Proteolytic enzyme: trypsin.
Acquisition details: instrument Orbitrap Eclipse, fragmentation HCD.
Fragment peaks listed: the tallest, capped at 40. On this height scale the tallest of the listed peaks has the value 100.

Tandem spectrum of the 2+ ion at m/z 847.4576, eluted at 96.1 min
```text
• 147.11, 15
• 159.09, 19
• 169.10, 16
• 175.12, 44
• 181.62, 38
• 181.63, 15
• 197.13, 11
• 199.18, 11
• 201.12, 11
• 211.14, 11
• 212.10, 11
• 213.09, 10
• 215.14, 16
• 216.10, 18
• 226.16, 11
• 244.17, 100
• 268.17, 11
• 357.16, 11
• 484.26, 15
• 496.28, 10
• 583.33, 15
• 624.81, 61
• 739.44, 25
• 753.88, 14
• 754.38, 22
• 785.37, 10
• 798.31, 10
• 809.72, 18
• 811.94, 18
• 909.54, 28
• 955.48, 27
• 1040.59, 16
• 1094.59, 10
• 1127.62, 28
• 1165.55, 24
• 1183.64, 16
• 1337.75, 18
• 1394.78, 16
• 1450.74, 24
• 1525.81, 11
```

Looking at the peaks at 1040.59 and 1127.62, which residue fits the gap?
That is a gap of 87.03, so it matches serine (S) (residue mass 87.03).

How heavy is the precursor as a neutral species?
Computed: 1692.901 Da. Method: (m/z − 1.00728) × 2.

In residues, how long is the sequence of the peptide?
17 residues long.

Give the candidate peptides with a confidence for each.
APMGPLSMGLPLAVDPK
Estimated confidence: 99%

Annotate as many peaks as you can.
  147.11 y1
  244.17 y2
  739.44 y7
  909.54 y9
  1040.59 y10
  1127.62 y11
  1337.75 y13
  1394.78 y14
  1525.81 y15
  811.94 y16^2
  169.10 b2
  357.16 b4
  785.37 b8
  955.48 b10
  1450.74 b15
  226.16 y2-H2O
  201.12 LS internal
  211.14 PL internal
  213.09 DP internal
  268.17 GPL internal
  496.28 PLAVD internal

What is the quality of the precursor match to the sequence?
That is an error of +3.8 ppm, since the calculated m/z is 847.4544.